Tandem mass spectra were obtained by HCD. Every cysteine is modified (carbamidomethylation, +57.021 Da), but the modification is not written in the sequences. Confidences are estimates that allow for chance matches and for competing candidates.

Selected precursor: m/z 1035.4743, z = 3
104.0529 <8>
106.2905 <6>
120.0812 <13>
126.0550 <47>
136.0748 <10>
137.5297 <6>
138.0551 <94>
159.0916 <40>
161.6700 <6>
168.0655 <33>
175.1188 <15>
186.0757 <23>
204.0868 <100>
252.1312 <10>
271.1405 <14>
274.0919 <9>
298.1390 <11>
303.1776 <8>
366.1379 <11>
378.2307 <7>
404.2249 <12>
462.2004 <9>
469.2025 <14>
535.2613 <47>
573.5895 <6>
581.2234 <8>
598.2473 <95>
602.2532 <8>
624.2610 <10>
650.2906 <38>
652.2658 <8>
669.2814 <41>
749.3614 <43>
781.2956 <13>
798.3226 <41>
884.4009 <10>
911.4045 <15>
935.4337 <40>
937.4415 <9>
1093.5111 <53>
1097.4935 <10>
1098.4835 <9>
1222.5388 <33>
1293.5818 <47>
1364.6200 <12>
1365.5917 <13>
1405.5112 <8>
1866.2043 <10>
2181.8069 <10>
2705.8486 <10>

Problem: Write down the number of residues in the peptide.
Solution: 29 residues.

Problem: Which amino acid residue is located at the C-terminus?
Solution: Arginine (R)

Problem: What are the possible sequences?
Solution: {"(-17.03)-QSVGNEAEIWLGLNDMAAEGTWVDMTGAR": 0.99}

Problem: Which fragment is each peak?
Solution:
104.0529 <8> [imm M]
106.2905 <6> [?]
120.0812 <13> [?]
126.0550 <47> [?]
136.0748 <10> [?]
137.5297 <6> [?]
138.0551 <94> [?]
159.0916 <40> [imm W]
161.6700 <6> [?]
168.0655 <33> [?]
175.1188 <15> [y1]
186.0757 <23> [?]
204.0868 <100> [?]
252.1312 <10> [?]
271.1405 <14> [internal VGN]
274.0919 <9> [?]
298.1390 <11> [b3]
303.1776 <8> [y3]
366.1379 <11> [?]
378.2307 <7> [?]
404.2249 <12> [y4]
462.2004 <9> [?]
469.2025 <14> [b5]
535.2613 <47> [y5]
573.5895 <6> [?]
581.2234 <8> [b6-NH3]
598.2473 <95> [b6]
602.2532 <8> [?]
624.2610 <10> [?]
650.2906 <38> [y6]
652.2658 <8> [b7-NH3]
669.2814 <41> [b7]
749.3614 <43> [y7]
781.2956 <13> [b8-NH3]
798.3226 <41> [b8]
884.4009 <10> [?]
911.4045 <15> [b9]
935.4337 <40> [y8]
937.4415 <9> [?]
1093.5111 <53> [y10]
1097.4935 <10> [b10]
1098.4835 <9> [?]
1222.5388 <33> [y11]
1293.5818 <47> [y12]
1364.6200 <12> [y13]
1365.5917 <13> [?]
1405.5112 <8> [?]
1866.2043 <10> [?]
2181.8069 <10> [?]
2705.8486 <10> [?]

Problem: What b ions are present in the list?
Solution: b3, b5, b6, b7, b8, b9 and b10.

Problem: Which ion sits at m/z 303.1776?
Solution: It is y3 at m/z 303.1776: the last 3 residues (GAR), charge 1+.